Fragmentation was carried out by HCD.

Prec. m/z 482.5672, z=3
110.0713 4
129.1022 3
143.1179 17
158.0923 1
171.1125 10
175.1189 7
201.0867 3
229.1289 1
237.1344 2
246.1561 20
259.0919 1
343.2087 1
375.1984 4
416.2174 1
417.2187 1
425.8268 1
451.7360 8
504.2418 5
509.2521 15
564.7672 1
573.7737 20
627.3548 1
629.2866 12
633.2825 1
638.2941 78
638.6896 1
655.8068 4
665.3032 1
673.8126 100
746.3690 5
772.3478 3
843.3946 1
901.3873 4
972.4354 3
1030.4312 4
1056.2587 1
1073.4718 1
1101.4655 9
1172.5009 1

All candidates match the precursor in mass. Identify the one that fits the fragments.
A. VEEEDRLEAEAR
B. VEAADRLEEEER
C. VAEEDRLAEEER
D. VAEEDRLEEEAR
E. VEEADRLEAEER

Answer: D
Matched b and y fragment ions: 4 for A, 3 for B, 9 for C, 12 for D and 7 for E.

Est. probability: 99%
Peak assignments: 143.1179 [a2], 158.0923 [y1-NH3], 171.1125 [b2], 175.1189 [y1], 201.0867 [internal AE], 229.1289 [y2-NH3], 246.1561 [y2], 259.0919 [internal EE], 375.1984 [y3], 451.7360 [y7^2+], 504.2418 [y4], 509.2521 [y8^2+], 564.7672 [y9-H2O^2+], 573.7737 [y9^2+], 629.2866 [y10-H2O^2+], 633.2825 [y5], 638.2941 [y10^2+], 665.3032 [y11-NH3^2+], 673.8126 [y11^2+], 746.3690 [y6]